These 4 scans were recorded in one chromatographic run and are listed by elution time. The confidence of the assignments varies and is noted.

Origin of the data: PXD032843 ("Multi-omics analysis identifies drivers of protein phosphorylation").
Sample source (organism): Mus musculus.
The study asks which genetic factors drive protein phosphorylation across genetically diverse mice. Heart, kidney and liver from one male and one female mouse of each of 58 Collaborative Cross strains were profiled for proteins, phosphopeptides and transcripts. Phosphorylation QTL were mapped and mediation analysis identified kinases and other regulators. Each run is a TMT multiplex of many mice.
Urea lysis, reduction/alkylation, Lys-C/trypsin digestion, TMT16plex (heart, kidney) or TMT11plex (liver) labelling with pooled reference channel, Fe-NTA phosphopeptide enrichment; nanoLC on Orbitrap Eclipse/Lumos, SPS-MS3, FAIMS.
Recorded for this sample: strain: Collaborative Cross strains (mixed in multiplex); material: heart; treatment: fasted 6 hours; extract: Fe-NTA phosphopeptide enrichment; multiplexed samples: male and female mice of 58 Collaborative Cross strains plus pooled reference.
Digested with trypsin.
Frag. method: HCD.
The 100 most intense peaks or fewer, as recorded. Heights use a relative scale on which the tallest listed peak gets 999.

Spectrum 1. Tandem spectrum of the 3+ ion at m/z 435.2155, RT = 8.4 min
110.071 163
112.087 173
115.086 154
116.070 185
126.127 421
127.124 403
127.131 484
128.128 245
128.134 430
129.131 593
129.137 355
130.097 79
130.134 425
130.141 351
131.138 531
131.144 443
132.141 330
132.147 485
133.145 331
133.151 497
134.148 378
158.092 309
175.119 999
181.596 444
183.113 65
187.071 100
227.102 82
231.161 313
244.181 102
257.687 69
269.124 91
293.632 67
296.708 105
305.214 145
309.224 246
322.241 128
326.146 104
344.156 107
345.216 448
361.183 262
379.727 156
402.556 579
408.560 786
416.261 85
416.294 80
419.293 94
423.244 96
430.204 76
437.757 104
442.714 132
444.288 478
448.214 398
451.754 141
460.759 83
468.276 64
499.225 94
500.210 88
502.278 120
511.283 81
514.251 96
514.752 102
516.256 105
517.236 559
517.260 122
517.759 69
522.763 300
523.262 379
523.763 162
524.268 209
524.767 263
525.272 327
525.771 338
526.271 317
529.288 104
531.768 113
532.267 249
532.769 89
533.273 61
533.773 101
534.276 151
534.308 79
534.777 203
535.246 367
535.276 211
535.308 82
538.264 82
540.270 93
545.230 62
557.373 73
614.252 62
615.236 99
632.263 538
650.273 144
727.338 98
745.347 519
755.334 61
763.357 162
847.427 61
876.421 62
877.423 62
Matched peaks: 175.12 (y1 +R), 361.18 (y3 +GE), 448.21 (y4 +S), 231.16 (b1^2 +[TMTpro]-R), 345.22 (b3^2 +LD), 158.09 (y1-NH3), 344.16 (y3-NH3), 430.20 (y4-H2O), 517.24 (y5-H3PO4), 632.26 (y6-H3PO4), 745.35 (y7-H3PO4), 557.37 (b2-NH3), 379.73 (b4-H3PO4^2), 423.24 (b5-H3PO4^2), 451.75 (b6-H3PO4^2), 402.56 (parent-H3PO4^3), 112.09 (immonium R-NH3), 305.21 (intact tag), 126.13 (tag reporter), 127.12 (tag reporter), 127.13 (tag reporter), 128.13 (tag reporter), 128.13 (tag reporter), 129.13 (tag reporter), 129.14 (tag reporter), 130.13 (tag reporter), 130.14 (tag reporter), 131.14 (tag reporter), 131.14 (tag reporter), 132.14 (tag reporter), 132.15 (tag reporter), 133.15 (tag reporter), 133.15 (tag reporter), 134.15 (tag reporter)
Assignment: [TMTpro]-RLDS[Phospho]SGER - 95%; alternatively [TMTpro]-RLDSS[Phospho]GER - 5%
Modifications: a TMTpro tag on the N-terminus and phosphorylation on S4; Protein's organism: Mus musculus; Residues whose order the peaks leave open: L2-D3, G6-E7

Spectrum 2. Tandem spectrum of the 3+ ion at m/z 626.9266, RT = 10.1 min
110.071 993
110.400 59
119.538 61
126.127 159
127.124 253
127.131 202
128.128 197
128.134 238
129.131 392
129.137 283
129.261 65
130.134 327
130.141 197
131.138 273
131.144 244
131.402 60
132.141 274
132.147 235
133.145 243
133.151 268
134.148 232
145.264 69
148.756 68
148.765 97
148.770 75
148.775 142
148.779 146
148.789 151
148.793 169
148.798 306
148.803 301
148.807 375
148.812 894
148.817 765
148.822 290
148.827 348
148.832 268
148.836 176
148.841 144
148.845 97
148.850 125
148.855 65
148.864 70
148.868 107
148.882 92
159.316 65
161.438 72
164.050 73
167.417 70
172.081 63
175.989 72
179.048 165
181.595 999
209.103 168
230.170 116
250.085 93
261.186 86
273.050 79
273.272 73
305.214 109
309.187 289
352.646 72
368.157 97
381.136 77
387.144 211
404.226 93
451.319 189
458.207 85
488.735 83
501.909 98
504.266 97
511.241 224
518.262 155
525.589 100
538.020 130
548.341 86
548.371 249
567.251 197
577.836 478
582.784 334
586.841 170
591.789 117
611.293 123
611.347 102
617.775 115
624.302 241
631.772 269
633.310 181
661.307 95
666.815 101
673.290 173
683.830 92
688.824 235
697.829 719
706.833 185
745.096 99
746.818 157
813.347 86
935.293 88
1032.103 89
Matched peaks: 179.05 (y1 +C[Carbamidomethyl]), 250.09 (y2 +A), 387.14 (y3 +H), 548.34 (b2 +[TMTpro]-RS), 567.25 (b7^2), 631.77 (b8^2 +E), 746.82 (b10^2 +TE), 309.19 (b3-H3PO4^2), 458.21 (b5-H2O^2), 518.26 (b7-H3PO4^2), 582.78 (b8-H3PO4^2), 633.31 (b9-H3PO4^2), 673.29 (b9-H2O^2), 697.83 (b10-H3PO4^2), 368.16 (internal TEH), 110.07 (immonium H), 305.21 (intact tag), 126.13 (tag reporter), 127.12 (tag reporter), 127.13 (tag reporter), 128.13 (tag reporter), 128.13 (tag reporter), 129.13 (tag reporter), 129.14 (tag reporter), 130.13 (tag reporter), 130.14 (tag reporter), 131.14 (tag reporter), 131.14 (tag reporter), 132.14 (tag reporter), 132.15 (tag reporter), 133.15 (tag reporter), 133.15 (tag reporter), 134.15 (tag reporter)
Assignment: [TMTpro]-RSS[Phospho]MSAEETEHAC[Carbamidomethyl] - 70%; alternatively [TMTpro]-RSSMS[Phospho]AEETEHAC[Carbamidomethyl] - 20%; alternatively [TMTpro]-RS[Phospho]SMSAEETEHAC[Carbamidomethyl] - 10%
Protein's organism: Mus musculus

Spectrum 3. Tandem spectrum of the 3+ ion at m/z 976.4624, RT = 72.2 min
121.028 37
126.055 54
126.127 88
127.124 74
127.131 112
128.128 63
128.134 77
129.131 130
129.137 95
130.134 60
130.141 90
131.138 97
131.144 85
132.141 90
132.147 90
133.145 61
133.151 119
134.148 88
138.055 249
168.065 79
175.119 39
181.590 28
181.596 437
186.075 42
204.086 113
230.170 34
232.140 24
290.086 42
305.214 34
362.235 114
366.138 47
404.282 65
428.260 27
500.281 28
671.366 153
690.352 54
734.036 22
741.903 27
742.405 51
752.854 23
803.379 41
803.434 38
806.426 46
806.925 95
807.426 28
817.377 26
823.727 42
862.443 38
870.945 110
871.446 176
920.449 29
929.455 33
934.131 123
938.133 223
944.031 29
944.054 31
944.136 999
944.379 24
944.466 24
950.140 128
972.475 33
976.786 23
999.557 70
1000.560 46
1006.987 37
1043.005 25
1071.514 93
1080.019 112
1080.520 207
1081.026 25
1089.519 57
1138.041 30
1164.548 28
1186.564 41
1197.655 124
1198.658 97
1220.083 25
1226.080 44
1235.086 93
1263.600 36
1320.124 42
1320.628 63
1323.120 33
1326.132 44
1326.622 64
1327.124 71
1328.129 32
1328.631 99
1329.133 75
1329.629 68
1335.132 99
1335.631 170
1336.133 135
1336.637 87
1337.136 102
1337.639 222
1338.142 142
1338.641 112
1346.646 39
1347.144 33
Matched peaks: 175.12 (y1 +R), 232.14 (y2 +G), 690.35 (y8), 803.43 (y9 +L), 999.56 (y11 +PV), 500.28 (y11^2), 1197.66 (y13 +PT), 741.90 (y15^2 +RE), 806.43 (y16^2 +E), 870.95 (y17^2 +E), 362.24 (b1 +[TMTpro]-G), 671.37 (b4 +PPD), 1080.02 (y21-H3PO4^2), 1089.52 (b8-H3PO4), 305.21 (intact tag), 126.13 (tag reporter), 127.12 (tag reporter), 127.13 (tag reporter), 128.13 (tag reporter), 128.13 (tag reporter), 129.13 (tag reporter), 129.14 (tag reporter), 130.13 (tag reporter), 130.14 (tag reporter), 131.14 (tag reporter), 131.14 (tag reporter), 132.14 (tag reporter), 132.15 (tag reporter), 133.15 (tag reporter), 133.15 (tag reporter), 134.15 (tag reporter), 871.45 (y17^2+i), 1000.56 (y11+i), 1080.52 (y21-H3PO4^2+i), 1081.03 (y21-H3PO4^2+2i), 1198.66 (y13+i)
Assignment: [TMTpro]-GPPDFS[Phospho]SDEEREPTPVLGSGASVGR - 50%; alternatively [TMTpro]-GPPDFSS[Phospho]DEEREPTPVLGSGASVGR - 40%
Protein's organism: Mus musculus

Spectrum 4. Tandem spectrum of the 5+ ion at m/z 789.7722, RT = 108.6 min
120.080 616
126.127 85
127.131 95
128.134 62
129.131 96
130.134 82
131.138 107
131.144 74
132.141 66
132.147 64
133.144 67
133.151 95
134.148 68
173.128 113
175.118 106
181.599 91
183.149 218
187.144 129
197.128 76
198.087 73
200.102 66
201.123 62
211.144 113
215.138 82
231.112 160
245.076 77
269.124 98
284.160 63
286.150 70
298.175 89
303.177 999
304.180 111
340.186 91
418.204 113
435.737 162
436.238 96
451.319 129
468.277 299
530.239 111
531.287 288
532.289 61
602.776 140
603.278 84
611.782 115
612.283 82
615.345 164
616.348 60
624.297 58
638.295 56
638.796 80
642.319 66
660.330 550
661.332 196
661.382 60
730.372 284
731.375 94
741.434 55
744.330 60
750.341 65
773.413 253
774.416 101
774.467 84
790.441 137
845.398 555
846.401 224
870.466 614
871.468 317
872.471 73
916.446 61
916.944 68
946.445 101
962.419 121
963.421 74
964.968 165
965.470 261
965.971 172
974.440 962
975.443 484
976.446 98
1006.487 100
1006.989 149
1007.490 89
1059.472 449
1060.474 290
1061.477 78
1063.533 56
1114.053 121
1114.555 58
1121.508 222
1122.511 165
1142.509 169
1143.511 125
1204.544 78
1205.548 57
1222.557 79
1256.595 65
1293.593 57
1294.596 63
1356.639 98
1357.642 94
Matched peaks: 175.12 (y1 +R), 303.18 (y2 +Q), 418.20 (y3 +D), 531.29 (y4 +L), 660.33 (y5 +E), 773.41 (y6 +L), 870.47 (y7 +P), 435.74 (y7^2), 916.45 (y15^2), 964.97 (y16^2 +P), 468.28 (b1 +[TMTpro]-Y), 615.35 (b2 +F), 730.37 (b3 +D), 845.40 (b4 +D), 974.44 (b5 +E), 1121.51 (b6 +F), 1222.56 (b7 +T), 1293.59 (b8 +A), 286.15 (y2-NH3), 642.32 (y5-H2O), 1006.49 (y17-H3PO4^2), 1204.54 (b7-H2O), 946.45 (a5), 173.13 (internal SI-CO), 183.15 (internal PL-CO), 187.14 (internal IT-CO), 197.13 (internal IT-H2O), 200.10 (internal AQ), 201.12 (internal SI), 211.14 (internal PL), 215.14 (internal IT), 245.08 (internal DE), 340.19 (internal PLE), 744.33 (internal PPDRYD), 120.08 (immonium F), 126.13 (tag reporter), 127.13 (tag reporter), 128.13 (tag reporter), 129.13 (tag reporter), 130.13 (tag reporter), 131.14 (tag reporter), 131.14 (tag reporter), 132.14 (tag reporter), 132.15 (tag reporter), 133.14 (tag reporter), 133.15 (tag reporter), 134.15 (tag reporter), 304.18 (y2+i), 436.24 (y7^2+i), 532.29 (y4+i), 616.35 (b2+i), 661.33 (y5+i), 731.38 (b3+i), 774.42 (y6+i), 846.40 (b4+i), 871.47 (y7+i), 872.47 (y7+2i), 916.94 (y15^2+i), 965.47 (y16^2+i), 965.97 (y16^2+2i), 975.44 (b5+i), 976.45 (b5+2i), 1006.99 (y17-H3PO4^2+i), 1007.49 (y17-H3PO4^2+2i), 1122.51 (b6+i), 1205.55 (b7-H2O+i), 1294.60 (b8+i)
Assignment: [TMTpro]-YFDDEFTAQSITIT[Phospho]PPDRYDSLDPLELDQR - 90%
Modifications: a TMTpro tag on the N-terminus and phosphorylation on T14; Protein's organism: Mus musculus; Residues whose order the peaks leave open: Q9-T14, P16-D23